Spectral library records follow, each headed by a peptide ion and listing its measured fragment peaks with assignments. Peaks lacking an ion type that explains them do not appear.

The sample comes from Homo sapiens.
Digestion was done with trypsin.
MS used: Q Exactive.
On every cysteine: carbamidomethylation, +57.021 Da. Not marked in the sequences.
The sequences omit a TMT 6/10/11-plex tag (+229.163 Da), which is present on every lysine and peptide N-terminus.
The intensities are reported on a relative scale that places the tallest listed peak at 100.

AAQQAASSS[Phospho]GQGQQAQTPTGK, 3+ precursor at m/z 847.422
186.087 <16> (internal GQ)
200.103 <8> (internal AQ)
230.170 <43> (tag ion)
301.207 <12> (b1+)
314.145 <6> (internal QGQ)
316.202 <7> (y4++)
372.244 <20> (b2+)
376.277 <11> (y1+)
433.296 <26> (y2+)
500.302 <27> (b3+)
534.345 <19> (y3+)
628.359 <31> (b4+)
631.396 <100> (y4+)
699.396 <37> (b5+)
714.433 <11> (y5-H2O+)
732.444 <19> (y5+)
770.434 <43> (b6+)
843.478 <7> (y6-NH3+)
857.466 <27> (b7+)
860.502 <7> (y6+)
926.486 <7> (b8-H2O+)
931.536 <10> (y7+)
944.498 <7> (b8+)
1013.519 <9> (b9-H3PO4+)
ID confidence: 0.85
Alternative assignments: AAQQAASS[Phospho]SGQGQQAQTPTGK 0.15

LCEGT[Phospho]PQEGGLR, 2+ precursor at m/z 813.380
112.086 <11> (imm(R-NH3))
158.092 <11> (y1-NH3+)
175.118 <39> (y1+)
226.118 <12> (internal PQ)
230.169 <100> (tag ion)
315.258 <26> (a1+)
343.253 <24> (b1+)
355.159 <7> (internal PQE)
402.245 <33> (y4+)
475.289 <6> (a2+)
503.283 <15> (b2+)
514.262 <4> (y5-NH3+)
531.289 <8> (y5+)
604.329 <5> (a3+)
632.327 <14> (b3+)
689.348 <13> (b4+)
739.370 <7> (y7-NH3+)
756.397 <62> (y7+)
764.391 <52> (p-H3PO4++)
772.383 <53> (b5-H3PO4+)
839.434 <5> (y8-H3PO4+)
869.436 <4> (b6-H3PO4+)
896.455 <9> (y9-H3PO4+)
1025.503 <7> (y10-H3PO4+)
1185.531 <12> (y11-H3PO4+)
ID confidence: 0.99

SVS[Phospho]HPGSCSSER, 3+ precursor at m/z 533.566
110.071 <55> (imm(H))
112.087 <15> (imm(R-NH3))
133.042 <5> (imm(C(cam)))
155.081 <24> (internal PG)
157.108 <4> (y1-H2O+)
158.092 <9> (y1-NH3+)
175.119 <51> (y1+)
224.102 <5> (internal PGS-H2O)
230.170 <36> (tag ion)
242.113 <6> (internal PGS)
248.070 <7> (internal SC)
287.135 <4> (y2-NH3+)
289.206 <5> (a1+)
311.678 <6> (b4-H3PO4++)
317.201 <31> (b1+)
388.276 <12> (a2+)
388.716 <6> (b6-H3PO4++)
391.193 <8> (y3+)
398.260 <6> (b2-H2O+)
416.269 <16> (b2+)
431.178 <12> (y8-H2O++)
440.183 <31> (y8++)
478.225 <16> (y4+)
485.291 <64> (b3-H3PO4+)
500.904 <4> (p-H3PO4+++)
622.349 <45> (b4-H3PO4+)
638.255 <16> (y5+)
707.277 <4> (y6-H2O+)
725.286 <34> (y6+)
764.295 <12> (y7-H2O+)
765.286 <4> (y7-NH3+)
782.307 <100> (y7+)
861.350 <5> (y8-H2O+)
879.360 <45> (y8+)
ID confidence: 0.99